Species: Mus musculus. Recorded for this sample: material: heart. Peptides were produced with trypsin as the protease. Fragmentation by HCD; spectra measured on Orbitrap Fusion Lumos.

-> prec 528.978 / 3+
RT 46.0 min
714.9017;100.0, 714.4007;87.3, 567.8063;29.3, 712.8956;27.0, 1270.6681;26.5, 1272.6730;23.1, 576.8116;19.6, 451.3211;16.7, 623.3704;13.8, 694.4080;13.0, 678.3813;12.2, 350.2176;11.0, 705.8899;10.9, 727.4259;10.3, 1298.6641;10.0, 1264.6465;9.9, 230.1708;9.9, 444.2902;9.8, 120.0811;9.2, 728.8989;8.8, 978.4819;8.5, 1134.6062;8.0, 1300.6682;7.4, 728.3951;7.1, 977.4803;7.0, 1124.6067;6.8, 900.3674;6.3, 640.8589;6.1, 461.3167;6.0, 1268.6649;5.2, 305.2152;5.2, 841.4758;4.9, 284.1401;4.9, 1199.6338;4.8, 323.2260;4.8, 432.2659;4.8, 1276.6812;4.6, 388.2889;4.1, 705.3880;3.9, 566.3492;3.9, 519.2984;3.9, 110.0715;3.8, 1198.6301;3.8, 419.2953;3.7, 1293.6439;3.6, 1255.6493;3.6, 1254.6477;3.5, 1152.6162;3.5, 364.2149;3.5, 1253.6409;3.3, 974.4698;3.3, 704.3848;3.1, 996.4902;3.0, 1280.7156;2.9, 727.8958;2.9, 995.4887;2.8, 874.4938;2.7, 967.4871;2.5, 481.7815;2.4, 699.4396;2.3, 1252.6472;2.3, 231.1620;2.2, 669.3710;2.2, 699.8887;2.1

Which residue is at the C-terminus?
Lysine, written K.

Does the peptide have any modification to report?
Yes. The peptide carries the following: a TMTpro tag on the N-terminus and a TMTpro tag on K8.

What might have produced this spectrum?
* [TMTpro]-RPWFAGDK[TMTpro] - 0.99

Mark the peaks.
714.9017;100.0 unknown, 714.4007;87.3 unknown, 567.8063;29.3 b7^2, 712.8956;27.0 unknown, 1270.6681;26.5 unknown, 1272.6730;23.1 unknown, 576.8116;19.6 unknown, 451.3211;16.7 y1, 623.3704;13.8 y3, 694.4080;13.0 y4, 678.3813;12.2 unknown, 350.2176;11.0 unknown, 705.8899;10.9 unknown, 727.4259;10.3 b3-17, 1298.6641;10.0 unknown, 1264.6465;9.9 unknown, 230.1708;9.9 unknown, 444.2902;9.8 unknown, 120.0811;9.2 imm F, 728.8989;8.8 unknown, 978.4819;8.5 unknown, 1134.6062;8.0 b7, 1300.6682;7.4 unknown, 728.3951;7.1 unknown, 977.4803;7.0 unknown, 1124.6067;6.8 y7, 900.3674;6.3 unknown, 640.8589;6.1 unknown, 461.3167;6.0 b1, 1268.6649;5.2 unknown, 305.2152;5.2 whole tag, 841.4758;4.9 y5, 284.1401;4.9 unknown, 1199.6338;4.8 unknown, 323.2260;4.8 unknown, 432.2659;4.8 unknown, 1276.6812;4.6 unknown, 388.2889;4.1 unknown, 705.3880;3.9 unknown, 566.3492;3.9 y2, 519.2984;3.9 unknown, 110.0715;3.8 unknown, 1198.6301;3.8 unknown, 419.2953;3.7 unknown, 1293.6439;3.6 unknown, 1255.6493;3.6 unknown, 1254.6477;3.5 unknown, 1152.6162;3.5 unknown, 364.2149;3.5 b3-17^2, 1253.6409;3.3 unknown, 974.4698;3.3 unknown, 704.3848;3.1 unknown, 996.4902;3.0 unknown, 1280.7156;2.9 unknown, 727.8958;2.9 unknown, 995.4887;2.8 unknown, 874.4938;2.7 b4-17, 967.4871;2.5 unknown, 481.7815;2.4 b5^2, 699.4396;2.3 unknown, 1252.6472;2.3 unknown, 231.1620;2.2 b1^2, 669.3710;2.2 unknown, 699.8887;2.1 unknown

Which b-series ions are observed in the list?
b1, b5 and b7.

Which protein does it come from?
Glutathione S-transferase Mu 3 (Gstm3, P19639), residues 145 to 152; the same sequence is also encoded elsewhere (other genes: 2).